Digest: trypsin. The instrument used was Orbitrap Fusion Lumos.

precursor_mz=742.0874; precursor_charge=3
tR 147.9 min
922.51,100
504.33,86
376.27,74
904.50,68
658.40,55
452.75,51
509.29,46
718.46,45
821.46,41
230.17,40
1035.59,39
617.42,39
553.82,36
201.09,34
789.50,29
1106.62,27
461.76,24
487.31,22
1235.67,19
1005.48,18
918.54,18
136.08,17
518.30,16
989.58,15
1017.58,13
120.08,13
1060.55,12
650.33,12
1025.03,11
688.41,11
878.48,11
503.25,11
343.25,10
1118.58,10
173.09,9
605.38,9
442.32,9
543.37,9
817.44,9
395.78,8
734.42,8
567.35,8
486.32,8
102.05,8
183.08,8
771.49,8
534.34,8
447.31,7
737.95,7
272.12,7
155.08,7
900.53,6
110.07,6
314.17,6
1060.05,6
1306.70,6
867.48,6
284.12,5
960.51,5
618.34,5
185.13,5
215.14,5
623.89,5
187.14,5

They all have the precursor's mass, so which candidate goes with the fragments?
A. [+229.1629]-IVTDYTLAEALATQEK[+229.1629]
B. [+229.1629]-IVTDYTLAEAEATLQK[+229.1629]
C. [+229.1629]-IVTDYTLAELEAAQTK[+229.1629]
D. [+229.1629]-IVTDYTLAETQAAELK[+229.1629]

B; [+229.1629]-IVTDYTLAEAEATLQK[+229.1629]. Number of matched b and y ions: 14 for A, 17 for B, 12 for C and 11 for D.

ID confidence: very strong
Annotated peaks:
ion	m/z
y1	376.27
y2	504.33
y3	617.42
y4	718.46
y5	789.50
y6	918.54
y7	989.58
b1	343.25
b2	442.32
b3	543.37
b4	658.40
b5	821.46
b6	922.51
b7	1035.59
b8	1106.62
b9	1235.67
b10	1306.70
y2-H2O	486.32
y2-NH3	487.31
y5-H2O	771.49
y6-H2O	900.53
b6-H2O	904.50
b7-H2O	1017.58
internal AT-H2O	155.08
internal AT	173.09
internal AE-H2O	183.08
internal LA	185.13
internal TL-CO	187.14
internal AE	201.09
internal TL	215.14
internal AEA	272.12
internal LAE	314.17
immonium E	102.05
immonium Y	136.08
whole tag	230.17
Probable second peptide in the scan: [+229.1629]-QFAEENGLLFLEASAK[+229.1629]/3 at m/z 742.41, with y2 447.31, y3 534.34, y4 605.38, y5 734.42, b7 1005.48